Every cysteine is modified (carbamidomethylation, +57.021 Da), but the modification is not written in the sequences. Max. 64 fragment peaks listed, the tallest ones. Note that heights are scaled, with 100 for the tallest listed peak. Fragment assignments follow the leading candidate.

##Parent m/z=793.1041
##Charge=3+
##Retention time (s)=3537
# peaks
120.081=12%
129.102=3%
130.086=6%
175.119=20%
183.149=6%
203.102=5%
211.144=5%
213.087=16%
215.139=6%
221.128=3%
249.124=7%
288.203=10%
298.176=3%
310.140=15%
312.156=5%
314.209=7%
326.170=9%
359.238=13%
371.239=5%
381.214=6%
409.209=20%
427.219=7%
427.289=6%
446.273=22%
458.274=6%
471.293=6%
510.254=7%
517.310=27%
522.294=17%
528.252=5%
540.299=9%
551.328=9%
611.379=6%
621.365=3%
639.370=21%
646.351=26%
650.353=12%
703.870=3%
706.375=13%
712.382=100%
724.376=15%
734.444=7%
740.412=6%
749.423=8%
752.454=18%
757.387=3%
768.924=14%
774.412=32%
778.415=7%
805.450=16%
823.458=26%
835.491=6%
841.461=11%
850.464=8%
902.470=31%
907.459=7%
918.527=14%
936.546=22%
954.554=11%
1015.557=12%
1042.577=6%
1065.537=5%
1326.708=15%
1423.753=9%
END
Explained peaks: 175.119: y1; 288.203: y2; 359.238: y3; 446.273: y4; 517.310: y5; 646.351: y6; 774.412: y7; 902.470: y8; 1015.557: y9; 1326.708: y12; 1423.753: y13; 712.382: y13++; 768.924: y14++; 203.102: b2; 841.461: b8; 954.554: b9; 757.387: y7-NH3; 703.870: y13-NH3++; 510.254: b5-H2O; 823.458: b8-H2O; 936.546: b9-H2O; 183.149: int(LP-CO); 211.144: int(LP); 213.087: int(PD); 215.139: int(IT); 310.140: int(PPD); 312.156: int(PDV); 314.209: int(TLV); 326.170: int(PDI); 409.209: int(PPDV); 427.219: int(TPDI); 427.289: int(ITLV); 522.294: int(PPDVI); 639.370: int(PDITLV); 650.353: int(PPDVIQ)
Candidates, best first:
1. TTPDITLVLPPDVIQQEASALR, firm
Formula: C105H177N27O35 | Mass error: +0.2 ppm | Bond coverage: 13 of 21 | Protein match: Polyamine deacetylase HDAC10 (HDAC10, Q969S8) | Protein positions: 417-438 | Organism: Homo sapiens | Measured neutral mass: 2376.290 Da | Residues whose order the peaks leave open: P3-V8, P11-V13

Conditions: Sample species: Homo sapiens. Tandem mass spectra were obtained by HCD.